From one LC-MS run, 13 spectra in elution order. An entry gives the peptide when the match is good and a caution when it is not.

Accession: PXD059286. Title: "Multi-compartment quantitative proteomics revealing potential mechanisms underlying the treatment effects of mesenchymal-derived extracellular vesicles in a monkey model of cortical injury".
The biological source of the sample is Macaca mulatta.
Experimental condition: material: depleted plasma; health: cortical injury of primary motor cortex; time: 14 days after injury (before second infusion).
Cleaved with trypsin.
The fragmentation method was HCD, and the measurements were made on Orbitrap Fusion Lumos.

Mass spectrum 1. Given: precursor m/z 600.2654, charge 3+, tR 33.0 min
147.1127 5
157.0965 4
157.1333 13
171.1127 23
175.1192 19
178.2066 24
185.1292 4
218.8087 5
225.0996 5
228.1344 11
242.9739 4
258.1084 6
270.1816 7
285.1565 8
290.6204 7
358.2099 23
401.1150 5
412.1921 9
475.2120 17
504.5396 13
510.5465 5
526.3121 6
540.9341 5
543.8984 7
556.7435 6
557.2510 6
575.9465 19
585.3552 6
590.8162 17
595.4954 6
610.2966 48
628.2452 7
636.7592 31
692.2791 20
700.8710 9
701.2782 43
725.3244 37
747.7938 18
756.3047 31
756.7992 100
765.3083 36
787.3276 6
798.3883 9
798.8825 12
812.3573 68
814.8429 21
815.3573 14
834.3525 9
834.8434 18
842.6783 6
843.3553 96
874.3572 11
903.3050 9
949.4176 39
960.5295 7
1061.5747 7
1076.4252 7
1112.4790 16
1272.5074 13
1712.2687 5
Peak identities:
ion	m/z
internal-GV	157.0965
b2	171.1127
y1	175.1192
internal-HS	225.0996
internal-VQ	228.1344
internal-QE	258.1084
b3	270.1816
internal-GVQ	285.1565
y8^2	475.2120
y9^2	556.7435
y5	610.2966
y10-NH3^2	628.2452
y10^2	636.7592
y11-H2O^2	692.2791
y11^2	701.2782
y6	725.3244
y12-H2O^2	756.3047
y12-NH3^2	756.7992
y12^2	765.3083
y7	812.3573
y13^2	814.8429
y14-H2O^2	834.3525
y14-NH3^2	834.8434
y14^2	843.3553
y8	949.4176
y9	1112.4790
y10	1272.5074
Putative peptide: LGVQEC(+57.02)YHSN(+0.98)GQSYR (prob. 0.99)
PTMs: carbamidomethylation on C6 and deamidation on N10 | Matched intensity: 70% | Cleavages seen: 11 of 14

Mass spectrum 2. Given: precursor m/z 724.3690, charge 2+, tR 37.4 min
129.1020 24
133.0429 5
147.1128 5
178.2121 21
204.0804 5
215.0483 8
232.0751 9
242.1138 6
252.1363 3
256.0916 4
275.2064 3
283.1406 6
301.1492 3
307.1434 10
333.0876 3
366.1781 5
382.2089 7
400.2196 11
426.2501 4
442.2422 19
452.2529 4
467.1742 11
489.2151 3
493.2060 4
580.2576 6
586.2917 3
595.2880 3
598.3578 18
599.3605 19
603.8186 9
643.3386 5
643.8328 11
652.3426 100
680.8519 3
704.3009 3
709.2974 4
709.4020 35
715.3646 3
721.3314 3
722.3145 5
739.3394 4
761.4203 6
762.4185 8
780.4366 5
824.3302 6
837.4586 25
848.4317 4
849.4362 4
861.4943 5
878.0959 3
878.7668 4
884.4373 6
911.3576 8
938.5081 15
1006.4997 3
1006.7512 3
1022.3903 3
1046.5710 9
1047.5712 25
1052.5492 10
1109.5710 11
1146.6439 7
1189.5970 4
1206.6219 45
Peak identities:
ion	m/z
b3	242.1138
internal-GPP	252.1363
internal-GAPG	283.1406
internal-PPGN	366.1781
y8-NH3^2	382.2089
y4	442.2422
b6-NH3	493.2060
y13^2	603.8186
y14-H2O^2	643.3386
y14-NH3^2	643.8328
y14^2	652.3426
y15^2	680.8519
y7	709.4020
precursor-H2O^2	715.3646
b9-H2O	721.3314
b9-NH3	722.3145
b9	739.3394
y8	780.4366
y9	837.4586
y10	938.5081
b12	1006.4997
y11	1052.5492
y12	1109.5710
y13-NH3	1189.5970
y13	1206.6219
Putative peptide: SGPPGNTGAPGIP(+15.99)GPR (prob. 0.65)

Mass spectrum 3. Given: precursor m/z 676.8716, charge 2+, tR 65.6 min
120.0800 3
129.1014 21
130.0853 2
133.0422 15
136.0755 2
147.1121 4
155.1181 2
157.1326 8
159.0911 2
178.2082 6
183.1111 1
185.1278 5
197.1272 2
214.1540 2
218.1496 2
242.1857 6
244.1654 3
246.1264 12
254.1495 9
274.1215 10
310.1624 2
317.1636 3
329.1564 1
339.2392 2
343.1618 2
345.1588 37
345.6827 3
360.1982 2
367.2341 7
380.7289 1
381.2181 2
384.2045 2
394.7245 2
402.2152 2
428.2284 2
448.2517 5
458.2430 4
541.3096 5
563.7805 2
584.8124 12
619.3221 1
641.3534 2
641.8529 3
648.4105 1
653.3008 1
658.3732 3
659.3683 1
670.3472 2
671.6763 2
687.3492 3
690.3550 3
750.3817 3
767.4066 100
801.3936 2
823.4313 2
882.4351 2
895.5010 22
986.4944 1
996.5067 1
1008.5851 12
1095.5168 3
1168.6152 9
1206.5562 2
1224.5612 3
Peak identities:
ion	m/z
imm(C(cam))	133.0422
a2	157.1326
b2	185.1278
internal-LK	242.1857
internal-LC(+57.02)-CO	246.1264
internal-LC(+57.02)	274.1215
a3	317.1636
y3	329.1564
internal-LKP	339.2392
b3	345.1588
y7^2	384.2045
internal-C(+57.02)LK	402.2152
y4	428.2284
y8^2	448.2517
b4	458.2430
y5	541.3096
y10^2	584.8124
y11^2	641.3534
y11^2 13C	641.8529
y6	670.3472
y7-NH3	750.3817
y7	767.4066
y8	895.5010
y9	1008.5851
y10	1168.6152
Putative peptide: ALC(+57.02)LKPELVN(-17.03)GR (prob. 0.35); else ALC(+57.02)LKPEIVN(-17.03)GR (prob. 0.35)

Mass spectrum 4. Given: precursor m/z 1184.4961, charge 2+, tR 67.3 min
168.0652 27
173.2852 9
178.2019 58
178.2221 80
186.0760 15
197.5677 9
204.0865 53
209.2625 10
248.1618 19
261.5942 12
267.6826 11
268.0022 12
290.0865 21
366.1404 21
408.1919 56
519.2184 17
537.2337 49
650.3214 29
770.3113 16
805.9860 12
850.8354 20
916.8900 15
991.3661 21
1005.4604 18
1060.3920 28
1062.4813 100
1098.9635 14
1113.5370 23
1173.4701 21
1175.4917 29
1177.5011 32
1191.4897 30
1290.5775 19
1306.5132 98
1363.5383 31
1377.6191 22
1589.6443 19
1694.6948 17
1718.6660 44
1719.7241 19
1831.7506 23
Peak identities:
ion	m/z
y2	248.1618
y3	408.1919
y4-H2O	519.2184
y4	537.2337
y5	650.3214
b16-H2O^2	850.8354
b9	991.3661
y8	1005.4604
b10-H2O	1060.3920
y9	1062.4813
b11-H2O	1173.4701
precursor-H2O^2	1175.4917
y10	1177.5011
b11	1191.4897
y11	1290.5775
b12	1306.5132
b13	1363.5383
y12	1377.6191
b15	1589.6443
y15	1694.6948
b16	1718.6660
b17	1831.7506
Putative peptide: ATFGC(+57.02)HD(-18.01)GYSLDGPEEIEC(+57.02)TK (prob. 0.70); else AT(-18.01)FGC(+57.02)HDGYSLDGPEEIEC(+57.02)TK (prob. 0.10)

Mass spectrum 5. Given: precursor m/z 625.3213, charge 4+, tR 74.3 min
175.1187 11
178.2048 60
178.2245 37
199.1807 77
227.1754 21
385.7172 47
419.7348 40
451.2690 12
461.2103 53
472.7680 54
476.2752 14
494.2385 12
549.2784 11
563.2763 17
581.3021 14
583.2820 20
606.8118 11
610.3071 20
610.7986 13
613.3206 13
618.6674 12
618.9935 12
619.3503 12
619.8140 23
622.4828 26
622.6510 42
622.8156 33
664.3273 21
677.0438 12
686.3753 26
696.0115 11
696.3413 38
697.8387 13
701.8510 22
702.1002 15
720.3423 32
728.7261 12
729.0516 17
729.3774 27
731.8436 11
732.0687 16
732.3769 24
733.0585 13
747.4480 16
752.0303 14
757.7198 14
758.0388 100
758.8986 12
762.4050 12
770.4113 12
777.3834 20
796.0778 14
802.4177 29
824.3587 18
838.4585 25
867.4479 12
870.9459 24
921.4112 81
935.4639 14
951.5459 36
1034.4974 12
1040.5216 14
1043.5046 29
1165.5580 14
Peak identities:
ion	m/z
y1	175.1187
a2	199.1807
b2	227.1754
y7^2	385.7172
y18^3	696.0115
y20^3	758.0388
y13^2	758.8986
y14^2	802.4177
y8-H2O	867.4479
y15^2	870.9459
y16^2	935.4639
y18-H2O^2	1034.4974
y18^2	1043.5046
Putative peptide: LISVDTEHSNIYLQN(+0.98)GPDRIGR (prob. 0.55); else LISVDTEHSN(+0.98)IYLQNGPDRIGR (prob. 0.25); else LISVDTEHSNIYLQ(+0.98)NGPDRIGR (prob. 0.05)

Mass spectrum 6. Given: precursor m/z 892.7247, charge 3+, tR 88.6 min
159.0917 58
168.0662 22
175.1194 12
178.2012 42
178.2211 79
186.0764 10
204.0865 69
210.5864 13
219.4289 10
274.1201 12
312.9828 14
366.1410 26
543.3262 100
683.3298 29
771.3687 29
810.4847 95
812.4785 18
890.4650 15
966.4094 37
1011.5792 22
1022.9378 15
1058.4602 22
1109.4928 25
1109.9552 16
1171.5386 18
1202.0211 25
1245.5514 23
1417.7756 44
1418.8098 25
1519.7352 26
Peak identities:
ion	m/z
imm(W)	159.0917
y1	175.1194
b2	274.1201
y5	543.3262
y8	810.4847
y21^2	1109.4928
y23^2	1202.0211
y24^2	1245.5514
y15	1519.7352
Putative peptide: WSGQTAIC(+57.02)DNGAGYC(+57.02)SNPGIPIGTR, carrying an aluminium ion in place of three protons (+23.958 Da) at an undetermined site (prob. 0.40)

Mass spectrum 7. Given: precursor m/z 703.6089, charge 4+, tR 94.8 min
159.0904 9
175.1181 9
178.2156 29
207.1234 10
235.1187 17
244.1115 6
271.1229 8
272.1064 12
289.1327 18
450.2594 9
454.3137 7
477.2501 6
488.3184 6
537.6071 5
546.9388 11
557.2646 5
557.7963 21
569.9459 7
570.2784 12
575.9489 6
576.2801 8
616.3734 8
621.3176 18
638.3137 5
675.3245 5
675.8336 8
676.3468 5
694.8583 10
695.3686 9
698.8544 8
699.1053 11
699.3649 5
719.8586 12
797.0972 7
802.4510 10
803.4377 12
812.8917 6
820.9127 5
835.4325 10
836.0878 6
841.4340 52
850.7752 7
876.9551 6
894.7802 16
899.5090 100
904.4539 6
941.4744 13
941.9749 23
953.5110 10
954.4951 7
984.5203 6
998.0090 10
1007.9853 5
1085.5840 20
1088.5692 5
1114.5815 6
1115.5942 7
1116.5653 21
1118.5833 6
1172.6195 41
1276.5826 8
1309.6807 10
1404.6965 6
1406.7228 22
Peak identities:
ion	m/z
imm(W)	159.0904
y1	175.1181
internal-PH-CO	207.1234
internal-PH	235.1187
b2-H2O	271.1229
b2-NH3	272.1064
b2	289.1327
y7^2	450.2594
y4	488.3184
b15^3	546.9388
b16^3	575.9489
b16^3 13C	576.2801
y5	616.3734
b12^2	621.3176
y11-H2O^2	694.8583
y11-NH3^2	695.3686
precursor-H2O^4	698.8544
precursor-NH3^4	699.1053
y6	802.4510
y13^2	820.9127
y22^3	841.4340
y23^3	894.7802
y7	899.5090
y15-H2O^2	941.4744
y15-NH3^2	941.9749
y8	1085.5840
y9	1172.6195
y10	1309.6807
b13	1404.6965
y11	1406.7228
Putative peptide: KC(+57.02)PGRVVGGC(+57.02)VAYPHSWPWQISLR selected as M+1 (prob. 0.99)
PTMs: carbamidomethylation on C2 and carbamidomethylation on C10 | Matched intensity: 63% | Cleavages seen: 13 of 23 | Protein: Plasminogen (PLG, P12545) | Taxon: Macaca mulatta

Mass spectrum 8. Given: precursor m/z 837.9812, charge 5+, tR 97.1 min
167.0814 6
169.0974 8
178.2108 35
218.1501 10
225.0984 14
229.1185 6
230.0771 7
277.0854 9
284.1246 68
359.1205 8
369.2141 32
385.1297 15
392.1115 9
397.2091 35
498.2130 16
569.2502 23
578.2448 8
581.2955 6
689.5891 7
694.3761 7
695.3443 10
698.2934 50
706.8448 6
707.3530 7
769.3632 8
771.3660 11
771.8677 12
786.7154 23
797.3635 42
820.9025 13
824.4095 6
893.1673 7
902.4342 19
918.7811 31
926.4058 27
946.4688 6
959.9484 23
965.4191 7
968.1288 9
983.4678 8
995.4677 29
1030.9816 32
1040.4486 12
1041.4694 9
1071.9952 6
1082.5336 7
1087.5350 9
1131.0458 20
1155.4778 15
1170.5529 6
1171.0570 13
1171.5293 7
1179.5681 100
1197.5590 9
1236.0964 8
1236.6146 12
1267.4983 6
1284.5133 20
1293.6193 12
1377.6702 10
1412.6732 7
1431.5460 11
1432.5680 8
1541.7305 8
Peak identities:
ion	m/z
internal-PA	169.0974
y2	218.1501
b2	225.0984
internal-EV	229.1185
internal-ND	230.0771
internal-EM(+15.99)	277.0854
internal-PAD	284.1246
internal-END	359.1205
internal-PSLA	369.2141
b3	385.1297
internal-DEM(+15.99)	392.1115
internal-PADL	397.2091
b4	498.2130
b5	569.2502
b10^2	578.2448
y5	581.2955
y6	695.3443
b6	698.2934
y12^2	706.8448
y12^2 13C	707.3530
a7	769.3632
y13^2	771.3660
y13^2 13C	771.8677
y21^3	786.7154
b7	797.3635
y14^2	820.9025
y22^3	824.4095
y15^2	902.4342
y25^3	918.7811
b8	926.4058
y16^2	959.9484
y8	983.4678
y17^2	995.4677
y18^2	1030.9816
b9	1040.4486
y9	1082.5336
y19^2	1087.5350
y20^2	1131.0458
b10	1155.4778
y21-H2O^2	1170.5529
y21-NH3^2	1171.0570
y21^2	1179.5681
y10	1197.5590
b11-NH3	1267.4983
b11	1284.5133
y23^2	1293.6193
y25^2	1377.6702
y12	1412.6732
b12	1431.5460
y13	1541.7305
Putative peptide: SHC(+57.02)LAEVENDEM(+15.99)PADLPSLAADYVESKDVC(+57.02)KNYAEAK selected as M+1 (prob. 0.99)
PTMs: carbamidomethylation on C3, oxidation on M12 and carbamidomethylation on C30 | Matched intensity: 87% | Cleavages seen: 29 of 36

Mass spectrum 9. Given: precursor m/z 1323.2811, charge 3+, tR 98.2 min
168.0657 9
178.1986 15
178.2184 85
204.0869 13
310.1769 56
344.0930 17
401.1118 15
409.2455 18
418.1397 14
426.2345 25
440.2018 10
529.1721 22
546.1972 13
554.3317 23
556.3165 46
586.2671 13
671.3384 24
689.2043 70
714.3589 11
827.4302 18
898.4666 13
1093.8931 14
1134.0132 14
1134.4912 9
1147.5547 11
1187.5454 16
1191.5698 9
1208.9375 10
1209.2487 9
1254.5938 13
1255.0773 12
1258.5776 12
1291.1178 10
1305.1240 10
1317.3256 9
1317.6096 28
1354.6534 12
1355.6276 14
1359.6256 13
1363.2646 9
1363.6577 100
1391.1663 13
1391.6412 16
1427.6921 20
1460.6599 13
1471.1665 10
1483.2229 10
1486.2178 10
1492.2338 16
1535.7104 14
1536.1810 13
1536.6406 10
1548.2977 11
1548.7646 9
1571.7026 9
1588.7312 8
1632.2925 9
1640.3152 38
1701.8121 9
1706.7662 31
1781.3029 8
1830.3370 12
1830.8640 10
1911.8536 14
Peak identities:
ion	m/z
y2	310.1769
b3	344.0930
b4	401.1118
y3	409.2455
internal-C(+57.02)EAG	418.1397
internal-PSLQ	426.2345
b5	529.1721
internal-PSLQK	554.3317
y4	556.3165
y5	671.3384
b6	689.2043
y7	827.4302
y8	898.4666
b20^2	1134.0132
y10	1187.5454
b22^2	1254.5938
y11	1258.5776
b23^2	1305.1240
precursor-NH3^3	1317.6096
y24-H2O^2	1354.6534
b24^2	1355.6276
y12	1359.6256
y24^2	1363.6577
b25^2	1391.1663
y25^2	1427.6921
y13	1460.6599
b26^2	1471.1665
y26-NH3^2	1483.2229
b27^2	1535.7104
y27^2	1548.2977
y14-NH3	1571.7026
y14	1588.7312
y29^2	1640.3152
y15	1701.8121
b31^2	1706.7662
y16	1830.8640
Putative peptide: C(+39.99)AEGQC(+57.02)PSLQKPSGQLRQEELQTTAC(+57.02)EAGVDFVYK (prob. 0.70)

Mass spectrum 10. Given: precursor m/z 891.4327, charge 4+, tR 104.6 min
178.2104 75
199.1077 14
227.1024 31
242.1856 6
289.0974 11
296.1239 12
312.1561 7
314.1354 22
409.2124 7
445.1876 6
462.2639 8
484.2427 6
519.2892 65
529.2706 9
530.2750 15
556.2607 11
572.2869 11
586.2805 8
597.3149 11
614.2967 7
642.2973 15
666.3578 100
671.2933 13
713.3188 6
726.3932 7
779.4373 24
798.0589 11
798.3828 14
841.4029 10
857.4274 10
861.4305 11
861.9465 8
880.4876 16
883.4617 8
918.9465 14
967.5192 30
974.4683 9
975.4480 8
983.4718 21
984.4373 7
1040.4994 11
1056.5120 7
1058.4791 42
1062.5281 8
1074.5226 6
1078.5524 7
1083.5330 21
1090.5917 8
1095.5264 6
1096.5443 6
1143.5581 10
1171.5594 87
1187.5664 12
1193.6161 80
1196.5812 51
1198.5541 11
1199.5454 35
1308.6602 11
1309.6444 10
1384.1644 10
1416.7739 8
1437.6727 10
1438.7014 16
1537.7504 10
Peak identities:
ion	m/z
internal-PE-CO	199.1077
internal-PE	227.1024
b2	242.1856
internal-C(+57.02)Q	289.0974
internal-PES-H2O	296.1239
internal-PVD	312.1561
internal-PES	314.1354
y4	462.2639
y5	519.2892
b4	530.2750
internal-PESIE	556.2607
b10^2	586.2805
y11^2	597.3149
y6	666.3578
b6	726.3932
y7	779.4373
y22^3	798.0589
y16^2	861.4305
y8	880.4876
y17^2	918.9465
y9	967.5192
y18-H2O^2	974.4683
y18^2	983.4718
b8-NH3	984.4373
b9	1058.4791
y20-H2O^2	1074.5226
y10-H2O	1078.5524
y20^2	1083.5330
y10	1096.5443
a10	1143.5581
b10	1171.5594
y22-H2O^2	1187.5664
y11	1193.6161
y22^2	1196.5812
y12	1308.6602
y13	1437.6727
Putative peptide: LKC(+57.02)QPVDC(+57.02)GIPESIEN(+0.98)GKVEDPESTLFGSVTR (prob. 0.95)
PTMs: carbamidomethylation on C3, carbamidomethylation on C8 and deamidation on N16 | Matched intensity: 70% | Cleavages seen: 19 of 31

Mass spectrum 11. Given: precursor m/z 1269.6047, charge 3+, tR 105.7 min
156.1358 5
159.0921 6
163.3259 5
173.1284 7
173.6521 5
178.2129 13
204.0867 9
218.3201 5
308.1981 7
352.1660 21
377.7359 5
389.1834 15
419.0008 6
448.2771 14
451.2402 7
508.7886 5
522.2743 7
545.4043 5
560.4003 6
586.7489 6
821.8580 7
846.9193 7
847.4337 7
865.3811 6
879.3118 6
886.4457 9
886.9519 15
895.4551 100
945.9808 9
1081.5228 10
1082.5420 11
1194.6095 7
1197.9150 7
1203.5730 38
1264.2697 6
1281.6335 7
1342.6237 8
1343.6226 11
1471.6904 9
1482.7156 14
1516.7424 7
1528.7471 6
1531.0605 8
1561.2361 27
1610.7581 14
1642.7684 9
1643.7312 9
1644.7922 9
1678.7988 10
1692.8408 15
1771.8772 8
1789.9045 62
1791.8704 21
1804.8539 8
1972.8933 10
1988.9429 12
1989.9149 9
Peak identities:
ion	m/z
imm(W)	159.0921
internal-PPI	308.1981
b3	352.1660
y4	448.2771
b4	451.2402
b5	522.2743
y15^2	846.9193
b16^2	865.3811
y16-H2O^2	886.4457
y16-NH3^2	886.9519
y16^2	895.4551
y17^2	945.9808
y9	1081.5228
b10	1082.5420
y10	1194.6095
y11	1281.6335
b12	1343.6226
b13	1471.6904
y13	1482.7156
b15	1642.7684
y15	1692.8408
y16-H2O	1771.8772
y16	1789.9045
Putative peptide: GFFVAGPSRYTC(+57.02)QGNSWTPPISNSLTC(+57.02)EKDSLTK selected as M+1 (prob. 0.85)
PTMs: carbamidomethylation on C12 and carbamidomethylation on C27 | Matched intensity: 53% | Cleavages seen: 16 of 33

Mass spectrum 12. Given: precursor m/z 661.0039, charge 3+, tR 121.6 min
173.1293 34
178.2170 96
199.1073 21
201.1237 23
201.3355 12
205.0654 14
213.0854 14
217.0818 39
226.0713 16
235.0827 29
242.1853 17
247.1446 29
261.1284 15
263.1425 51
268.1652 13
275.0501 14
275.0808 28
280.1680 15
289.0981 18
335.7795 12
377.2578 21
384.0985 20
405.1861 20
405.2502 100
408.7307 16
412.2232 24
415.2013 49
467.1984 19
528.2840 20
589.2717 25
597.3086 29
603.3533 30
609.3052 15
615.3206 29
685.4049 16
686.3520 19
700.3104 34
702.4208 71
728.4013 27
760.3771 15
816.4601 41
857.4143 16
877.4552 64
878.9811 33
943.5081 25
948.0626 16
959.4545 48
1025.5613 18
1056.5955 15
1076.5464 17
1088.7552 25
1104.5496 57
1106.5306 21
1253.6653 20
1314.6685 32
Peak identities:
ion	m/z
b2	242.1853
y2	263.1425
internal-PLG	268.1652
a3	377.2578
b3	405.2502
b7^2	408.7307
internal-PLGM(+15.99)	415.2013
internal-PLGM(+15.99)I	528.2840
b5	603.3533
internal-PLGM(+15.99)IS	615.3206
b6-NH3	685.4049
b12^2	686.3520
internal-PTVNC(+57.02)Q	700.3104
b6	702.4208
b7	816.4601
y8	877.4552
b8-NH3	959.4545
b9	1104.5496
b11	1314.6685
Putative peptide: KIYPTVNC(+57.02)QPLGM(+15.99)ISLM (prob. 0.90); else KIYPTVNC(+57.02)QP(+15.99)LGMISLM (prob. 0.05)
PTMs: carbamidomethylation on C8 and oxidation on M13 | Matched intensity: 47% | Cleavages seen: 9 of 16 | Protein: Cystatin kininogen-type domain-containing protein (KNG1, G7MK69) | Taxon: Macaca mulatta | Specificity: one end was not made by the enzyme

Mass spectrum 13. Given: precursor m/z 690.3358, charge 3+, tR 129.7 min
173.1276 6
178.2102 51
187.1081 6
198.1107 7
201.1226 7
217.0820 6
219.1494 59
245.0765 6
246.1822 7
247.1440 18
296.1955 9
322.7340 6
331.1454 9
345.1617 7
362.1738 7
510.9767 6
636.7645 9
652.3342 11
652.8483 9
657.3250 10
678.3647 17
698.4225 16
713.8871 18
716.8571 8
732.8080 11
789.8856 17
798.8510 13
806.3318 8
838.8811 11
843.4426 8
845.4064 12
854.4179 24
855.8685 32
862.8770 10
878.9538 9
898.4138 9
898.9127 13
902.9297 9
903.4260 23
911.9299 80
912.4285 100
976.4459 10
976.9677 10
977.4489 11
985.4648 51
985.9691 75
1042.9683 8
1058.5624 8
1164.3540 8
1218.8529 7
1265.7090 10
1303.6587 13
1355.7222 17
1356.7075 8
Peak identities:
ion	m/z
a2	219.1494
y2	246.1822
b2	247.1440
b3	362.1738
y11^2	652.3342
y6	698.4225
y14-H2O^2	845.4064
y14^2	854.4179
y15-H2O^2	902.9297
y15-NH3^2	903.4260
y15^2	911.9299
y15^2 13C	912.4285
y8-H2O	976.4459
y8-H2O 13C	977.4489
y16^2	985.4648
y16^2 13C	985.9691
y11	1303.6587
Putative peptide: VFDEFQPLVEEPQNLVK plus a calcium ion in place of two protons (+37.947 Da), site not determined (prob. 0.40)